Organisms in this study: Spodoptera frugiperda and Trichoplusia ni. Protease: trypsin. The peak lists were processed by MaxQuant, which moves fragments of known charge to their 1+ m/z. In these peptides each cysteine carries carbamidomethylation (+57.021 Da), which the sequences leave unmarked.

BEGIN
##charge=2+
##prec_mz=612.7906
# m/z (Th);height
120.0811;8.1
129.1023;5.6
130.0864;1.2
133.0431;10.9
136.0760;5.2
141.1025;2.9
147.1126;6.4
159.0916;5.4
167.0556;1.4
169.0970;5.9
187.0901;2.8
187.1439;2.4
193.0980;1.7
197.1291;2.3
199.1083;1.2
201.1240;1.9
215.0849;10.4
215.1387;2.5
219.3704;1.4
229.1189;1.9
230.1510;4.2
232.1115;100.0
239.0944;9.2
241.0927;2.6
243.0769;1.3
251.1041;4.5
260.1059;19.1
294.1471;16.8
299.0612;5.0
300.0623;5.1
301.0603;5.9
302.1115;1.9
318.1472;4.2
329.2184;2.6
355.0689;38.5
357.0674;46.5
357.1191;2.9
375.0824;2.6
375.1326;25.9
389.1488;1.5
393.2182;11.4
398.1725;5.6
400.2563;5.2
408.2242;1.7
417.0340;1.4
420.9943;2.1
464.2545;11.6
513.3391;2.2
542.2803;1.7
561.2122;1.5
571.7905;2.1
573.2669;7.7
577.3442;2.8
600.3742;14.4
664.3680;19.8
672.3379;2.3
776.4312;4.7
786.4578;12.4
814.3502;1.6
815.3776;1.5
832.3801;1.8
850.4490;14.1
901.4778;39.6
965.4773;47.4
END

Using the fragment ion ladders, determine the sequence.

For the precursor at m/z 612.7906 in charge state 2+, the neutral mass is 1223.567 Da.

Reading from the C-terminal end, the y series starts at water plus a proton (19.018):
y1 147.1126: +128.0948 = K
y2 294.1471: +147.0345 = M(+15.99)
y3 393.2182: +99.0711 = V
y4 464.2545: +71.0363 = A
y5 577.3442: +113.0897 = L/I
y6 664.3680: +87.0238 = S
y7 850.4490: +186.0810 = W
y8 965.4773: +115.0283 = D
From the final y ion to the full peptide (MH+): 259.10 = a mass that would fit C(+57.02) + V, or M + Q

b ions read from the N-terminal end; the starting point is a proton (1.007):
b2 260.1059: +259.0986 = a mass that would fit C(+57.02) + V, or M + Q
b3 375.1326: +115.0267 = D
b4 561.2122: +186.0796 = W

Reading, N- to C-terminus: {259.0986}DWSLAVM[Oxidation]K (unresolved stretches are given as masses). Mass does not tell L from I, so L stands for either.

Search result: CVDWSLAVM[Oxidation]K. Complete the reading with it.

Gap 259.0986 -> C[Carbamidomethyl]V (259.099)
Peptide mass: 1223.568 Da (calculated).

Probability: 0.99
Explained peaks:
232.1115: a2+
965.4773: y8+
901.4778: y8-CH4SO+
375.1326: b3+
664.3680: y6+
260.1059: b2+
294.1471: y2+
600.3742: y6-CH4SO+
850.4490: y7+
464.2545: y4+
393.2182: y3+
133.0431: a1+
147.1126: y1+
129.1023: y1-H2O+
159.0916: imm W
400.2563: y4-CH4SO+
230.1510: y2-CH4SO+
318.1472: AVM[Oxidation] internal
357.1191: b3-H2O+
577.3442: y5+
329.2184: y3-CH4SO+
513.3391: y5-CH4SO+
302.1115: DW internal
201.1240: SL internal
814.3502: b7-H2O+
561.2122: b4+
130.0864: y1-NH3+